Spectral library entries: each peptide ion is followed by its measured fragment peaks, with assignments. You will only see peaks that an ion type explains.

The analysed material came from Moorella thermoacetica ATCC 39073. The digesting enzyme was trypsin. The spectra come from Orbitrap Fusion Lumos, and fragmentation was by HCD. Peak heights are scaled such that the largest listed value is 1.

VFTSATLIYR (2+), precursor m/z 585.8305
120.081	0.378 <immonium F>
136.076	0.111 <immonium Y>
175.119	0.235 <y1>
219.149	0.613 <a2>
247.144	0.250 <b2>
338.185	0.090 <y2>
451.267	0.093 <y3>
527.292	0.097 <y9-H2O²⁺>
564.352	0.101 <y4>
665.401	0.260 <y5>
736.437	0.215 <y6>
823.469	0.396 <y7>
924.515	1.000 <y8>
1053.572	0.052 <y9-H2O>
1071.587	0.117 <y9>
ID confidence: firm

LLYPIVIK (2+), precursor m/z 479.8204
129.103	0.614 <y1-H2O>
130.087	0.297 <y1-NH3>
136.076	0.441 <immonium Y>
147.113	0.918 <y1>
199.181	1.000 <a2>
227.176	0.410 <b2>
260.197	0.122 <y2>
310.212	0.398 <internal PIV>
359.267	0.208 <y3>
374.208	0.172 <internal LYP>
423.295	0.142 <internal PIVI>
473.277	0.251 <internal YPIV>
569.403	0.706 <y5>
732.467	0.961 <y6>
845.549	0.299 <y7>
ID confidence: firm

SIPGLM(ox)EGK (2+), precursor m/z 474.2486
129.103	0.289 <y1-H2O>
130.087	0.142 <y1-NH3>
147.113	0.244 <y1>
173.129	0.690 <a2>
201.124	0.172 <b2>
204.134	0.147 <y2>
268.166	0.099 <internal IPG>
342.189	0.213 <y7-CH4SO²⁺>
374.189	1.000 <y7²⁺>
586.320	0.148 <y6-CH4SO>
650.316	0.296 <y6>
683.373	0.287 <y7-CH4SO>
747.372	0.486 <y7>
ID confidence: firm